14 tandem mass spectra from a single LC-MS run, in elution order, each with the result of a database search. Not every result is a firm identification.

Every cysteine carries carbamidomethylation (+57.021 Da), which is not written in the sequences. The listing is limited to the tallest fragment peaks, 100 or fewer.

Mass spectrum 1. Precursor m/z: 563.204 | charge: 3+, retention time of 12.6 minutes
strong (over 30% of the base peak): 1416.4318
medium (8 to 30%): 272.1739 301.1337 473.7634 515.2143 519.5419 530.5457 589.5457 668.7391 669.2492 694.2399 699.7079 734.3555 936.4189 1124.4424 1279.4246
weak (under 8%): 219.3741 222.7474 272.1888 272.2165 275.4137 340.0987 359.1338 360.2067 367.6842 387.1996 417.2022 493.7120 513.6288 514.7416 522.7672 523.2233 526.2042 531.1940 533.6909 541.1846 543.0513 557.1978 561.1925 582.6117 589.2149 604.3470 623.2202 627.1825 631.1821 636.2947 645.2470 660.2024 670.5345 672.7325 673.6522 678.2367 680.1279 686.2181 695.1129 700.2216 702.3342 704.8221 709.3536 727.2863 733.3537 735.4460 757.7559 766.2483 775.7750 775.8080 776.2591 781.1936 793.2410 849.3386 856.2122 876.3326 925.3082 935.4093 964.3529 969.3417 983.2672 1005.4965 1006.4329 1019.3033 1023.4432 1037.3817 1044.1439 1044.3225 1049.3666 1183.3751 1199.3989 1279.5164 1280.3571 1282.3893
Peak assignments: 272.1739 (y2 +PR), 387.1996 (y3 +D), 694.2399 (y9(2+)), 775.7750 (y10(2+) +Y), 301.1337 (b2 +HY), 1416.4318 (b9), 526.2042 (b4-H2O), 699.7079 (b9-H2O(2+)), 530.5457 (parent-H3PO4(3+)), 557.1978 (parent-H2O(3+))
Candidates:
1. HYDQDY(+79.97)Y(+79.97)RDPR - high, 90%
Share of listed intensity explained: 33% | Backbone bonds with an ion: 4 of 10

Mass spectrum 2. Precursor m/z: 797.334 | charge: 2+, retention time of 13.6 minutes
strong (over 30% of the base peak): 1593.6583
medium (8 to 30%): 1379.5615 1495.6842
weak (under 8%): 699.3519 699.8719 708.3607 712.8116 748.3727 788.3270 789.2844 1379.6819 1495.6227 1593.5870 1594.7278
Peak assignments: 1379.5615 (y11), 788.3270 (parent-H2O(2+)), 1593.6583 (parent)
Candidates:
1. VDGPRS(+79.97)PSY(+79.97)GRSR - very low, 25%
2. VDGPRS(+79.97)PSYGRS(+79.97)R - very low, 10%
3. VDGPRS(+79.97)PS(+79.97)YGRSR - very low, 10%
4. VDGPRSPSY(+79.97)GRS(+79.97)R - very low, 5%
These differ only in where the modification sits.

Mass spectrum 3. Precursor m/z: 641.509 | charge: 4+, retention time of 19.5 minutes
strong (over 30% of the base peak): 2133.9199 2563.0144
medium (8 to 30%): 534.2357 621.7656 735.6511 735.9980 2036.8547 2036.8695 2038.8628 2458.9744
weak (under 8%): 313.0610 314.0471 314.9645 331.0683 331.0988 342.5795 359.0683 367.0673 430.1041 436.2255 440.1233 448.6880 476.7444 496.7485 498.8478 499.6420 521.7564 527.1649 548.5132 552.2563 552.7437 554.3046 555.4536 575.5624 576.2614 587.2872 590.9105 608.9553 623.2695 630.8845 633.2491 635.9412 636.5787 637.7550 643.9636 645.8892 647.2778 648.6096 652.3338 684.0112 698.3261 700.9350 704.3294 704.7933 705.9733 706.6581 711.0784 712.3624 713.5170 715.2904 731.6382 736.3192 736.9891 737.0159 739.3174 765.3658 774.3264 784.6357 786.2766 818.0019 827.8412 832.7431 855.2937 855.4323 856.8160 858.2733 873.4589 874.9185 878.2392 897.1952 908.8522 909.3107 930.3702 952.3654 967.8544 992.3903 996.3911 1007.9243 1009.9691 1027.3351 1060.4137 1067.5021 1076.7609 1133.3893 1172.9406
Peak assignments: 704.7933 (y11(2+)), 647.2778 (y15(3+)), 2036.8547 (y16 +P), 2133.9199 (y17 +P), 534.2357 (y17(4+)), 735.6511 (y18(3+) +A), 359.0683 (b2 +DY(+79.97)), 430.1041 (b3 +A), 992.3903 (b8), 331.0683 (a2), 2563.0144 (parent)
Candidates:
1. DY(+79.97)APPPRDYTYRDY(+79.97)GHSSSR - moderate, 65%
2. DY(+79.97)APPPRDYTY(+79.97)RDYGHSSSR - very low, 25%
These differ only in where the modification sits.

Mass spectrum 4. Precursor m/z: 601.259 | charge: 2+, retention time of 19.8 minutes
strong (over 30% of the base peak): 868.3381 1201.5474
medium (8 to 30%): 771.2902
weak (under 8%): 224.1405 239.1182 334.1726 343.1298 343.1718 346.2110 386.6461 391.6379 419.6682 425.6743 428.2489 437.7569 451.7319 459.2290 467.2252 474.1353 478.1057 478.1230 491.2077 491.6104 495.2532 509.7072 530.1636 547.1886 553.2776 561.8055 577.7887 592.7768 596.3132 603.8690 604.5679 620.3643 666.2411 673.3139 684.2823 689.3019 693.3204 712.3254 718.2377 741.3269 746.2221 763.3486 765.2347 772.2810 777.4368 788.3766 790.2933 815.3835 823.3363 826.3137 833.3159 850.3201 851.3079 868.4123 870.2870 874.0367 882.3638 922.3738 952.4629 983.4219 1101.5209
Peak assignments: 547.1886 (y3 +Y(+79.97)ER), 771.2902 (y5 +SH), 868.3381 (y6 +P), 491.2077 (y7(2+) +L), 334.1726 (b3 +GYL), 530.1636 (y3-NH3), 666.2411 (y4-H2O), 850.3201 (y6-H2O), 851.3079 (y6-NH3)
Candidates:
1. GYLPSHY(+79.97)ER - high, 90%
Share of listed intensity explained: 40% | Backbone bonds with an ion: 4 of 8

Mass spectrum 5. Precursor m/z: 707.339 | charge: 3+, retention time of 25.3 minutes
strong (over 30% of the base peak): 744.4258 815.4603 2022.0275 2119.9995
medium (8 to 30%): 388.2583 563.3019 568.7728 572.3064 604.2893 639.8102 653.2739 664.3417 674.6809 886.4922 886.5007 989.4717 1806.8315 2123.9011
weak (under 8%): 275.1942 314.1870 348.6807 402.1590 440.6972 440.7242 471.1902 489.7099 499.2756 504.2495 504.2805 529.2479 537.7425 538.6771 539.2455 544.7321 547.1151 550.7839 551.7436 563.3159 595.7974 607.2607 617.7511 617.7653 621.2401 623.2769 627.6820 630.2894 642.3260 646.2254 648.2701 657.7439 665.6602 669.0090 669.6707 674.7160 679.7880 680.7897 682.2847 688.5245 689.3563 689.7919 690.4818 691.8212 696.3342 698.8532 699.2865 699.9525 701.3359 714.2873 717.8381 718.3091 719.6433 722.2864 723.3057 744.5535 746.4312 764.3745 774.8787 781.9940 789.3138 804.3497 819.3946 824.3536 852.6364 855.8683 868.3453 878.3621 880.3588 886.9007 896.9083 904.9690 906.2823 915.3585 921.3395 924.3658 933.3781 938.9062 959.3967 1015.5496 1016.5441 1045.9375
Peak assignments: 388.2583 (y4), 744.4258 (y8), 815.4603 (y9 +A), 886.5007 (y10 +A), 1015.5496 (y11 +E), 572.3064 (y12(2+) +Q), 664.3417 (y14(2+) +PS), 1806.8315 (y18), 314.1870 (b4), 617.7653 (b12(2+)), 653.2739 (b13(2+) +A), 499.2756 (y11-H2O(2+)), 563.3019 (y12-H2O(2+)), 698.8532 (y15-H3PO4(2+)), 959.3967 (b10-H2O), 504.2495 (b11-H3PO4(2+)), 544.7321 (b11-NH3(2+)), 568.7728 (b12-H3PO4(2+)), 604.2893 (b13-H3PO4(2+)), 639.8102 (b14-H3PO4(2+)), 679.7880 (b14-H2O(2+)), 674.6809 (parent-H3PO4(3+)), 701.3359 (parent-H2O(3+)), 2119.9995 (parent), 1016.5441 (y11 isotope)
Candidates:
1. AGGKPSQS(+79.97)PSQEAAGEAVLGAK - moderate, 80%
2. AGGKPS(+79.97)QSPSQEAAGEAVLGAK - very low, 5%
These differ only in where the modification sits.

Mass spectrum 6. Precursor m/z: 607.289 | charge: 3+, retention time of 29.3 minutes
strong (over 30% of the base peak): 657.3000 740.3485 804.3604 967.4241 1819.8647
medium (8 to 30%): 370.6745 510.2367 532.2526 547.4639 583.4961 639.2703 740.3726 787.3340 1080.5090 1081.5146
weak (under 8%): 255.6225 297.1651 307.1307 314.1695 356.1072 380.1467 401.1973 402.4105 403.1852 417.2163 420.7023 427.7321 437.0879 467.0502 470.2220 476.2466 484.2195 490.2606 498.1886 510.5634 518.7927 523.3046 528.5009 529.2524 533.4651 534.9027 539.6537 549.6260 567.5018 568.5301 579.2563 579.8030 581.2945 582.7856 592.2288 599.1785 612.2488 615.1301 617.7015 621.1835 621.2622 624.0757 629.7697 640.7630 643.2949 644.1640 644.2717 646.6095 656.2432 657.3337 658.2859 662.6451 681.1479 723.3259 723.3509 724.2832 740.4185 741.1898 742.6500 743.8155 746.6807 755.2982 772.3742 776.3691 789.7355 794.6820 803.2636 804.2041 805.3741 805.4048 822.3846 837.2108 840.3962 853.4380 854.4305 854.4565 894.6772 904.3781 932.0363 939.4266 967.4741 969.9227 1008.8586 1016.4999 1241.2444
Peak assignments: 643.2949 (y4), 740.3485 (y5 +P), 370.6745 (y5(2+)), 853.4380 (y6 +I), 1016.4999 (y7 +Y), 657.3000 (b5), 804.3604 (b6 +F), 967.4241 (b7 +Y), 484.2195 (b7(2+)), 1080.5090 (b8 +I), 723.3259 (y5-NH3), 510.2367 (b4-H2O), 255.6225 (b4-H2O(2+)), 787.3340 (b6-NH3), 532.2526 (b8-NH3(2+)), 776.3691 (a6), 939.4266 (a7), 1081.5146 (b8 isotope)
Candidates:
1. QRDQEFYIPY(+79.97)RPK - high, 90%
Share of listed intensity explained: 39% | Backbone bonds with an ion: 5 of 12

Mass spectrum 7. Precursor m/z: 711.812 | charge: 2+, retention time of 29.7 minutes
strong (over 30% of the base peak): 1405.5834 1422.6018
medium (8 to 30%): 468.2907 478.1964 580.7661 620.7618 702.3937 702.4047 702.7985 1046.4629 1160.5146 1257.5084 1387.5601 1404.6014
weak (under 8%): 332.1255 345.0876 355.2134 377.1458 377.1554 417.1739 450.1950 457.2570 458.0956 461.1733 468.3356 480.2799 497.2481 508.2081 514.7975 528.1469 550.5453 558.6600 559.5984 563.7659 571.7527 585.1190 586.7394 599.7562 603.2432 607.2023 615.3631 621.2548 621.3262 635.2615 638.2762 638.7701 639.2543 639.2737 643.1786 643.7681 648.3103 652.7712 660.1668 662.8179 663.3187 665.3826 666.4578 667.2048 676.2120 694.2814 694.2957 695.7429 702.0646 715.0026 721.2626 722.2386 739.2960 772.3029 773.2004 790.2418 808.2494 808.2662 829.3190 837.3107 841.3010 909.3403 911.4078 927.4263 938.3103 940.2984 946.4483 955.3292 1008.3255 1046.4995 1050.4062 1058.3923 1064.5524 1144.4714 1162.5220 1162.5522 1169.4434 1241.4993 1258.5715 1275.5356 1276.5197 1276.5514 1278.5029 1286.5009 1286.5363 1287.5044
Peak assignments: 355.2134 (y3 +HAK), 468.2907 (y4 +I), 615.3631 (y5 +F), 702.3937 (y6 +S), 1046.4629 (y8 +TY(+79.97)), 1160.5146 (y9 +N), 580.7661 (y9(2+)), 1275.5356 (y10 +D), 638.2762 (y10(2+)), 377.1458 (b3 +FDN), 478.1964 (b4 +T), 808.2494 (b6 +Y(+79.97)S), 955.3292 (b7 +F), 603.2432 (b9(2+) +IH), 1276.5197 (b10 +A), 927.4263 (y7-H2O), 571.7527 (y9-H2O(2+)), 1257.5084 (y10-H2O), 461.1733 (b4-NH3), 790.2418 (b6-H2O), 938.3103 (b7-NH3), 1050.4062 (b8-H2O), 662.8179 (parent-H3PO4(2+)), 702.7985 (parent-H2O(2+))
Candidates:
1. FDNTY(+79.97)SFIHAK - very high, 99%
Share of listed intensity explained: 28% | Backbone bonds with an ion: 10 of 10

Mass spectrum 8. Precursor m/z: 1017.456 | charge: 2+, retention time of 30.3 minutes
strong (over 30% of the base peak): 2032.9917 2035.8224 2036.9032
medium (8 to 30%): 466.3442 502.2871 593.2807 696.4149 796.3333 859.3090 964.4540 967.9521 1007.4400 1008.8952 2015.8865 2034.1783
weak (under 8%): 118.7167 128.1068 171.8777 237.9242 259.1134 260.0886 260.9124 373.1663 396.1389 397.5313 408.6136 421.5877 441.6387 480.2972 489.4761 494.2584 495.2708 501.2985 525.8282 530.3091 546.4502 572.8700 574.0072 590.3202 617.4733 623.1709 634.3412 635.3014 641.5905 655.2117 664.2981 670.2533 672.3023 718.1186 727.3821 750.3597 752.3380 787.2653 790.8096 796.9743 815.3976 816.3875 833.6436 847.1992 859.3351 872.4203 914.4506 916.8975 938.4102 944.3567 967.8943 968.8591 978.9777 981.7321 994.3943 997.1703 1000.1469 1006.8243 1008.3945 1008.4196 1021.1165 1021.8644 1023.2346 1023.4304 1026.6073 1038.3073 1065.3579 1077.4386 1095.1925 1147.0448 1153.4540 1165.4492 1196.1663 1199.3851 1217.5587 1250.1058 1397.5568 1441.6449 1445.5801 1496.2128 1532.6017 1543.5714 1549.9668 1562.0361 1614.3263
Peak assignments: 593.2807 (y5), 964.4540 (y8 +EEI), 1445.5801 (y11 +HTY(+79.97)), 1532.6017 (y12 +S), 502.2871 (b5), 1441.6449 (b12)
Candidates:
1. TTSVISHTY(+79.97)EEIETESK - low, 60%
2. TTSVISHT(+79.97)YEEIETESK - very low, 25%
These differ only in where the modification sits.

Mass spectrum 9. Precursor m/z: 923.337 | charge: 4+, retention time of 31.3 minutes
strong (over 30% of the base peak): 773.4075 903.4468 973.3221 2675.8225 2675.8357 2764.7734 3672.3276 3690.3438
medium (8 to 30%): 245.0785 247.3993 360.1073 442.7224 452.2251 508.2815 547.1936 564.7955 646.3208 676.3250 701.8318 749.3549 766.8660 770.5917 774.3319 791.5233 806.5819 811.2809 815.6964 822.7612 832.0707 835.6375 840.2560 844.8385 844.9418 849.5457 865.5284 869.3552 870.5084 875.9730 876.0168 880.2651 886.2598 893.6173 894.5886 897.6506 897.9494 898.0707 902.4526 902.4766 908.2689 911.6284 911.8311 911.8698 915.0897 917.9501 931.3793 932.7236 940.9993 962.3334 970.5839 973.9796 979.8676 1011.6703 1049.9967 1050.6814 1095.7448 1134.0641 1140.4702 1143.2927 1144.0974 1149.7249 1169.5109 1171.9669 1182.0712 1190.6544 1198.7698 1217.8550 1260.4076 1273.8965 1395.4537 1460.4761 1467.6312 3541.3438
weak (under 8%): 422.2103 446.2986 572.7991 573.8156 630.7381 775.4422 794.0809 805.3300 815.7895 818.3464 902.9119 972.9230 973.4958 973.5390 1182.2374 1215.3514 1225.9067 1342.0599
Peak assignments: 446.2986 (y4), 773.4075 (y7 +DDP), 902.4526 (y8 +E), 572.7991 (y10(2+) +EL), 701.8318 (y12(2+) +EE), 1215.3514 (b10), 806.5819 (b19(3+)), 1273.8965 (b20(2+) +E), 2675.8225 (b21 +E), 973.3221 (b23(3+) +LE), 1011.6703 (b24(3+) +D), 1049.9967 (b25(3+) +D), 1182.0712 (b29(3+)), 442.7224 (y8-H2O(2+)), 3690.3438 (parent)
Candidates:
1. VDEEDS(+79.97)DEESHHDEMS(+79.97)EQEEELEDDPTVVK - very low, 35%
2. VDEEDSDEES(+79.97)HHDEMS(+79.97)EQEEELEDDPTVVK - very low, 30%
3. VDEEDS(+79.97)DEES(+79.97)HHDEMSEQEEELEDDPTVVK - very low, 25%
These differ only in where the modification sits.

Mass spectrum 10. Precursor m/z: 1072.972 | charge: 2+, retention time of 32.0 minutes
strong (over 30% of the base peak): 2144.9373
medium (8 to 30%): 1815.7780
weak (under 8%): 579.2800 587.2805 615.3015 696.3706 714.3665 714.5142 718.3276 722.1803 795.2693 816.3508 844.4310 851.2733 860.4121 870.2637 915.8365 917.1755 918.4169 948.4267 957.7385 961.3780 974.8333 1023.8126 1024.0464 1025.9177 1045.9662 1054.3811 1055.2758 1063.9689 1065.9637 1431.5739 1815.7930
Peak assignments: 587.2805 (y5), 1431.5739 (y12), 816.3508 (y14(2+) +TV), 1815.7780 (y16 +PS), 615.3015 (b6), 714.3665 (b7 +V), 1063.9689 (parent-H2O(2+)), 2144.9373 (parent)
Candidates:
1. ESLPSTVSANSLY(+79.97)EPEGER - moderate, 65%
2. ESLPSTVSANS(+79.97)LYEPEGER - very low, 15%
3. ESLPSTVS(+79.97)ANSLYEPEGER - very low, 10%
These differ only in where the modification sits.

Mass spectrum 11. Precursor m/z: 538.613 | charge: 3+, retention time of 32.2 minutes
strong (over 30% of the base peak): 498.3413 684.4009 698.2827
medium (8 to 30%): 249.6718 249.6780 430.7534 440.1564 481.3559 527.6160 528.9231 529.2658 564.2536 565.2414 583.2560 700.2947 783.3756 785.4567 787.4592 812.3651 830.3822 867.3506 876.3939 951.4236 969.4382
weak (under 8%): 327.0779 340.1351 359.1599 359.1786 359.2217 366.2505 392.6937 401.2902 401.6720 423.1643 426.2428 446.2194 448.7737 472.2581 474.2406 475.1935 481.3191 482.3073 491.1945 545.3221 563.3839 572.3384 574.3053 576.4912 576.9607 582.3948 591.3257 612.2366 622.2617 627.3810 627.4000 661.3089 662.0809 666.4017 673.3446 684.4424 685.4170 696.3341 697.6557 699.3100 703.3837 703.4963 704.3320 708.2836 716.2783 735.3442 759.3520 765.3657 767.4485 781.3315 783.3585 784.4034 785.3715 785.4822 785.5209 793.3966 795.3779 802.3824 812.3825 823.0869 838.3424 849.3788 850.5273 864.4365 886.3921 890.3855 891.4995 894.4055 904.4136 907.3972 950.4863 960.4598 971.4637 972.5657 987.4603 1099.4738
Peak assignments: 401.2902 (y3 +LIR), 498.3413 (y4 +P), 249.6718 (y4(2+)), 627.3810 (y5 +E), 684.4009 (y6 +G), 785.4567 (y7 +T), 716.2783 (b6), 987.4603 (b9 +ITG), 481.3191 (y4-NH3), 666.4017 (y6-H2O), 767.4485 (y7-H2O), 340.1351 (b3-H2O), 583.2560 (b5-H2O), 698.2827 (b6-H2O), 812.3651 (b7-NH3), 969.4382 (b9-H2O), 1099.4738 (b10-NH3)
Candidates:
1. EPMKDDITGEPLIR - high, 90%
Share of listed intensity explained: 39% | Backbone bonds with an ion: 6 of 13

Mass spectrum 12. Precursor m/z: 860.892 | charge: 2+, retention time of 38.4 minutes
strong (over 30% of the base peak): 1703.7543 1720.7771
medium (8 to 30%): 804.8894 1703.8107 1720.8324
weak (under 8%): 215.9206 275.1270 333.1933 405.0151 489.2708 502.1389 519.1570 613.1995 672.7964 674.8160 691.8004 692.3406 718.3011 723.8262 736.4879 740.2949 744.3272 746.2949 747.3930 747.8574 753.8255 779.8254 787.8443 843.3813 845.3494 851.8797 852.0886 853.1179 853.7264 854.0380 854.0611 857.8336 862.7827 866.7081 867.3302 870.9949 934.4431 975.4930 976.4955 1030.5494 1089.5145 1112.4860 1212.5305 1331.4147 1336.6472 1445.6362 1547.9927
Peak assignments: 333.1933 (y2 +WK), 747.3930 (y5 +REE), 975.4930 (y7 +VE), 1089.5145 (y8 +N), 1445.6362 (y10 +Y(+79.97)I), 519.1570 (b3 +QFY(+79.97)), 746.2949 (b5 +IN), 845.3494 (b6 +V), 787.8443 (b11(2+)), 502.1389 (b3-NH3), 1112.4860 (b8-H2O), 718.3011 (a5), 851.8797 (parent-H2O(2+)), 1720.7771 (parent)
Candidates:
1. QFY(+79.97)INVEREEWK - high, 90%
Share of listed intensity explained: 29% | Backbone bonds with an ion: 8 of 11

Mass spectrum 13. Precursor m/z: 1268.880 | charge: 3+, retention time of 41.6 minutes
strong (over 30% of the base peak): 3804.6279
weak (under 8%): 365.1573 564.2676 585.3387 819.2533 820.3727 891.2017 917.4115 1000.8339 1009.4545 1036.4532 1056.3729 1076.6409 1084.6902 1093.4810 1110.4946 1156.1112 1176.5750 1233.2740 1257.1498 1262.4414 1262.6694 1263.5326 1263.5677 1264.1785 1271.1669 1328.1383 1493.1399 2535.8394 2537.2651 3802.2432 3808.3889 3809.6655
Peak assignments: 585.3387 (y5), 1009.4545 (y20(2+)), 1093.4810 (y22(2+) +PA), 1493.1399 (y29(2+)), 820.3727 (b7), 917.4115 (b8 +P), 1036.4532 (y21-NH3(2+)), 3804.6279 (parent)
Candidates:
1. DTLDDLFPNEDEQSPAPS(+79.97)PGGGDVSGQHGGYEIPAR - very low, 30%
2. DTLDDLFPNEDEQSPAPSPGGGDVSGQHGGY(+79.97)EIPAR - very low, 15%
3. DTLDDLFPNEDEQSPAPSPGGGDVS(+79.97)GQHGGYEIPAR - very low, 15%
These differ only in where the modification sits.

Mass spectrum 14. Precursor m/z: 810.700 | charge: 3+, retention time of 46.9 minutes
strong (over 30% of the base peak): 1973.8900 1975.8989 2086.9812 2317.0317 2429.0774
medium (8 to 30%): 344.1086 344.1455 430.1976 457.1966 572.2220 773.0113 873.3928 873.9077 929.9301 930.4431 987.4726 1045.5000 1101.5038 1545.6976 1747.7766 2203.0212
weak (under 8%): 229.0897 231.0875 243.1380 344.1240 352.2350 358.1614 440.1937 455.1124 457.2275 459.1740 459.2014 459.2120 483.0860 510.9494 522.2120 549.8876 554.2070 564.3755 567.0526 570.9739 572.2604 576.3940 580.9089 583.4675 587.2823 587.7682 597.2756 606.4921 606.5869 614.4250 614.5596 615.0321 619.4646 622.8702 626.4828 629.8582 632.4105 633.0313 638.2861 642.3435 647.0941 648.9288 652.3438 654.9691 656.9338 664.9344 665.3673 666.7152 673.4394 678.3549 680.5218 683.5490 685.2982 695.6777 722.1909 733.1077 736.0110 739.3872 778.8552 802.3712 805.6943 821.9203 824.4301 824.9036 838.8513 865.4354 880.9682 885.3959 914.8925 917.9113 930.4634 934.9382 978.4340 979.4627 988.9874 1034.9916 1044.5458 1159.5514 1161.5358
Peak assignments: 1101.5038 (y8), 1545.6976 (y12), 873.3928 (y14(2+) +EA), 929.9301 (y15(2+) +I), 1973.8900 (y16 +D), 2086.9812 (y17 +I), 2317.0317 (y19 +DD), 773.0113 (y19(3+)), 344.1086 (b3 +(+42.01)-ADD), 457.1966 (b4 +I), 572.2220 (b5 +D), 685.2982 (b6 +I), 885.3959 (b8 +EA), 978.4340 (y16-H2O(2+)), 1034.9916 (y17-H2O(2+)), 554.2070 (b5-H2O), 344.1455 (int DDI), 358.1614 (int DIE), 457.2275 (int DIDI), 459.1740 (int DDID), 597.2756 (int PY(+79.97)KK)
Candidates:
1. (+42.01)-ADDIDIEAMLEAPY(+79.97)KKDENK - high, 90%
Share of listed intensity explained: 43% | Backbone bonds with an ion: 7 of 19

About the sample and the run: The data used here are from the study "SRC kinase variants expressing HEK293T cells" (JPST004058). The sample under study is from Homo sapiens. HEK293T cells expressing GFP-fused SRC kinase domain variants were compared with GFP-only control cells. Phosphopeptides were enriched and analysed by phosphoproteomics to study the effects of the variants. Conditions of this sample: strain: HEK293T; material: cell lysate; extract: TiO2 phosphopeptide enrichment. Protein digestion was performed with trypsin.